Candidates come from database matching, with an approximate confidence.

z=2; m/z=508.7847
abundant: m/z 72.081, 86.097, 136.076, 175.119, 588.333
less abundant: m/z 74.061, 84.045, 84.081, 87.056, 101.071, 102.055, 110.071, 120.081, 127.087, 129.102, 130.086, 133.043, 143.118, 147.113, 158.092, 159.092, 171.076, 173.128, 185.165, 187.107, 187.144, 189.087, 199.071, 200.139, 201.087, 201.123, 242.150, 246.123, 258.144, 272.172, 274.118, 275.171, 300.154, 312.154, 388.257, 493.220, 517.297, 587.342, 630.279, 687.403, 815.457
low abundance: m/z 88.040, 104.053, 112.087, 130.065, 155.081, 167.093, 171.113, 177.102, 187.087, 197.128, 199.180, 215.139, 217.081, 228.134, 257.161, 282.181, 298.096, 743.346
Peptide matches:
  ESLVAEIQK: firm, 99%
Modifications: none; Calculated mass: 1015.5550 Da; Matched intensity: 50%; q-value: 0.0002; Protein: Histidine--tRNA ligase, mitochondrial (Hars2, Q99KK9); Residues: 492-500; Organism: Mus musculus; Order not shown by the fragments: E1-S2
Assignments: 86.097: imm(L/I), 72.081: imm(V), 588.333: y5, 129.102: y1-H2O, 84.081: imm(K-NH3), 84.045: imm(E-H2O), 147.113: y1, 687.403: y6, 102.055: a1, 199.071: b2-H2O, 130.086: y1-NH3, 101.071: imm(Q), 258.144: y2-NH3, 275.171: y2, 189.087: a2, 312.154: b3-H2O, 388.257: y3, 300.154: internal-VAE, 517.297: y4, 217.081: b2, 257.161: y2-H2O

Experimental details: Organism: Mus musculus. Sample details: genotype: wild type. Digestion: trypsin. Peptides were fragmented with HCD and the spectra were recorded on Q Exactive Plus.